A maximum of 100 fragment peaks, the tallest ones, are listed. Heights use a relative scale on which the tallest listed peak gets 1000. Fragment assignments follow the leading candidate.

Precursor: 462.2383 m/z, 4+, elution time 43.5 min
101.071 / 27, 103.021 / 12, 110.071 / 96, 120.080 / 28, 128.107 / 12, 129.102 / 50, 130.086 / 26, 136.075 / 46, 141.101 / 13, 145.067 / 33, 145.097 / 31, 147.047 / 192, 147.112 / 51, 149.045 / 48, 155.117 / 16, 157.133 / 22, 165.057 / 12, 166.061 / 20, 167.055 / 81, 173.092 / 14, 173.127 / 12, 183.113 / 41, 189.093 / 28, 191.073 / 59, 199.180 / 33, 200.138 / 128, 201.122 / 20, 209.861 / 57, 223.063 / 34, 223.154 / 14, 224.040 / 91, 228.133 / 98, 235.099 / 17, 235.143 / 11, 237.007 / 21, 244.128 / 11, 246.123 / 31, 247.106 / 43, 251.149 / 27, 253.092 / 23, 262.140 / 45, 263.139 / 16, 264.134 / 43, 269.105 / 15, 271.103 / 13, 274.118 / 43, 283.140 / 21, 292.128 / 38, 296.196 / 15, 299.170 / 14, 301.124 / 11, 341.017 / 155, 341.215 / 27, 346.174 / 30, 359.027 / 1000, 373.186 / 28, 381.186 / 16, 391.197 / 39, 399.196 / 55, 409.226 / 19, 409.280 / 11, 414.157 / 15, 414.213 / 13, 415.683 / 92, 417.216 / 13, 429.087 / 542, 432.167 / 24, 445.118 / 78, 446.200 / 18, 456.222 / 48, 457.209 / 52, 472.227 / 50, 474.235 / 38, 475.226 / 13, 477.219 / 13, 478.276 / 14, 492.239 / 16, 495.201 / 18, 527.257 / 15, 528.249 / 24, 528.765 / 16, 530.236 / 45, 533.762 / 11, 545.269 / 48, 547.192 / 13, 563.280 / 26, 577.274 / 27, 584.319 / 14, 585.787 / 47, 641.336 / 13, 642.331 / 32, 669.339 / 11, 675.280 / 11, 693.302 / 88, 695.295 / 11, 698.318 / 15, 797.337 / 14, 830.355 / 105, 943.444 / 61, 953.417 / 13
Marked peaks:
y1 +K: 147.112
y2 +D: 262.140
y3 +H: 399.196
y4 +M: 530.236
y5 +Y: 693.302
y6 +H: 830.355
y6^2: 415.683
y7 +I: 943.444
y7^2: 472.227
y8^2 +I: 528.765
y9^2 +N: 585.787
y10^2 +L: 642.331
b2 +QY: 292.128
b3 +V: 391.197
b4 +T: 492.239
b5 +A: 563.280
y1-H2O: 129.102
y1-NH3: 130.086
y2-H2O: 244.128
y3-H2O: 381.186
y5-H2O: 675.280
y9-NH3^2: 577.274
y11-NH3^2: 669.339
b2-H2O: 274.118
b3-H2O: 373.186
b4-H2O: 474.235
b5-H2O: 545.269
a1: 101.071
a2: 264.134
ALN internal: 299.170
LNI internal: 341.215
IHY internal: 414.213
HYM internal: 432.167
NIIH internal: 478.276
YMHD internal: 547.192
imm H: 110.071
imm Y: 136.075
Ranking:
#1 QYVTALNIIHYMHDK: near certain, 99%
Mods: none; Calculated mass: 1844.9243 Da; Backbone bonds with an ion: 13 of 14; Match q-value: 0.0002; Measured neutral mass: 1844.924 Da

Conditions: Peptides were generated by digestion with trypsin. Run on Q Exactive HF.